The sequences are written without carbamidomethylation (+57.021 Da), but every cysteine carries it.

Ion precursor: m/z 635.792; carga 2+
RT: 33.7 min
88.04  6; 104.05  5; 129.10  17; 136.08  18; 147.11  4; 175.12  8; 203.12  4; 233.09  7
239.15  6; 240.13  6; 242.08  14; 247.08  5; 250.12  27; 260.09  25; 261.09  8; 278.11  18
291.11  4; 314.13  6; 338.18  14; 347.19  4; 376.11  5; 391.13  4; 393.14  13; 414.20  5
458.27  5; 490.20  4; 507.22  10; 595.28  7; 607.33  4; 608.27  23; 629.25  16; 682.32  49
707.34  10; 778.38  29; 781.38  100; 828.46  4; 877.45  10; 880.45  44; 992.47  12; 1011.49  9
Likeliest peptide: GSDMVVSQEYR
P(correct): 0.99
PTMs: none
Molecular formula: C52H83N15O20S
Calculated mass: 1269.5660 Da
Share of listed intensity explained: 55%
Backbone bonds with an ion: 7 of 10
Measured neutral mass: 1269.569 Da
Peaks accounted for: imm D 88.04 | imm M 104.05 | imm Y 136.08 | y1 175.12 | b3-H2O 242.08 | int(DM) 247.08 | b3 260.09 | y2 338.18 | b4 391.13 | b5 490.20 | y4 595.28 | y5 682.32 | y6 781.38 | y7 880.45 | y8 1011.49
Probable second peptide in the scan: NYDVAVTCAEK [z=2] - y1 147.11 | b2 278.11 | y3 347.19 | b3 393.14 | y4 507.22 | y5 608.27 | y6 707.34 | y7 778.38 | y8 877.45 | y9 992.47

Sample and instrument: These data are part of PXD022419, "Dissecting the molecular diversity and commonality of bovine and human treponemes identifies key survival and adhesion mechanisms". Sample details: organism: Treponema phagedenis; material: cell pellet. Digest: trypsin. Spectra from Q Exactive.